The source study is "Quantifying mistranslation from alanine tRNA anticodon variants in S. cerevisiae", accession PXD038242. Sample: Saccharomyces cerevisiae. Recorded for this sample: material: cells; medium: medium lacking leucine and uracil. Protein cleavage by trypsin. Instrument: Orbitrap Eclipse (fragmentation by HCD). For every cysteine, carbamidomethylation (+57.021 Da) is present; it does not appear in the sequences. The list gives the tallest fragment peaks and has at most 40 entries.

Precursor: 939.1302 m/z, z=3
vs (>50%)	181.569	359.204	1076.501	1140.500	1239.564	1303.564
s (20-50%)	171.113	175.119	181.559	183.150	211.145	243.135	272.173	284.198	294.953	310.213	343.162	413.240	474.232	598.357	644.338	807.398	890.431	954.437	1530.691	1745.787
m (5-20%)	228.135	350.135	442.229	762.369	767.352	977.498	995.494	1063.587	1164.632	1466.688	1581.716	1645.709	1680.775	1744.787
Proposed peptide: AVLEYGEPIVVDGK[Acetyl]YGEM[Oxidation]YK[Acetyl]DSPR
P(correct): 90%
PTMs: acetylation on K14, oxidation on M18 and acetylation on K20
Theoretical neutral mass: 2814.3422 Da
Mass error: +9.4 ppm
Share of listed intensity explained: 74%
Bonds covered: 16 of 23
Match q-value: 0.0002
Source protein: Glycerol-3-phosphate O-acyltransferase 2 (GPT2, P36148)
Organism: Saccharomyces cerevisiae
Order not shown by the fragments: A1-V2, Y5-E7, P8-V10, G13-K14, G16-E17
Labelled peaks: b2 (171.113), y1 (175.119), int(PI-CO) (183.150), int(PI) (211.145), int(GK[Acetyl]) (228.135), int(LE) (243.135), y2 (272.173), b3 (284.198), int(PIV) (310.213), int(DGK[Acetyl]) (343.162), int(EYG) (350.135), y3 (359.204), b4 (413.240), int(VDGK[Acetyl]) (442.229), y4 (474.232), y5 (644.338), b7 (762.369), y6 (807.398), y7 (954.437), y9-CH4SO (1076.501), y9 (1140.500), y10-CH4SO (1239.564), y10 (1303.564), y12-CH4SO (1466.688), y12 (1530.691), y13-CH4SO (1581.716), y13 (1645.709), y14 (1744.787), y14 iso1 (1745.787)